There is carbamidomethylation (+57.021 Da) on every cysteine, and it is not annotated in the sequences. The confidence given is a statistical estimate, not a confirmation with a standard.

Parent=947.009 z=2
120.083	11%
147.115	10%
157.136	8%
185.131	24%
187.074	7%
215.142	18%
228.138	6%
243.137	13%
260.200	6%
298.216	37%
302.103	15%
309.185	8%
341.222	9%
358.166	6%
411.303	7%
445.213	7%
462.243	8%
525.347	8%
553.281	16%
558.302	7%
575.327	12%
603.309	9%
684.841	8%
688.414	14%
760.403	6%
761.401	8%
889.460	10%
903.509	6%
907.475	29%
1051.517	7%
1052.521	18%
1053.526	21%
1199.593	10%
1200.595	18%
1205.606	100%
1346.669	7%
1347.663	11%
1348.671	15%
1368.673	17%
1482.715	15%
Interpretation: AIILNYPSNPTGVTYNR
Reliability: fairly high
Modified residues: none
Chemical formula: C85H133N23O26
Monoisotopic mass: 1891.9792 Da
Intensity explained: 55%
Observed mass: 1892.003 Da
Order taken from the database: A1-I2, P7-N9, P10-V13, T14-R17
Labelled peaks:
157.136  a2
185.131  b2
228.138  int. LN
298.216  b3
341.222  int. ILN
411.303  b4
525.347  b5
553.281  y4
603.309  y11++
684.841  y12++
688.414  b6
889.460  y8-H2O
907.475  y8
1205.606  y11
1368.673  y12
1482.715  y13

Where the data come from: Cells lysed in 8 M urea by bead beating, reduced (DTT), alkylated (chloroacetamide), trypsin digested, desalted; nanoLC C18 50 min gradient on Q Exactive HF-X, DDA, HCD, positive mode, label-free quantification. Sample conditions: material: bacterial cells; medium: meat simulation medium; time: exponential growth phase. Peptides were produced with trypsin as the protease. How were the spectra acquired? On Q Exactive HF-X, using HCD.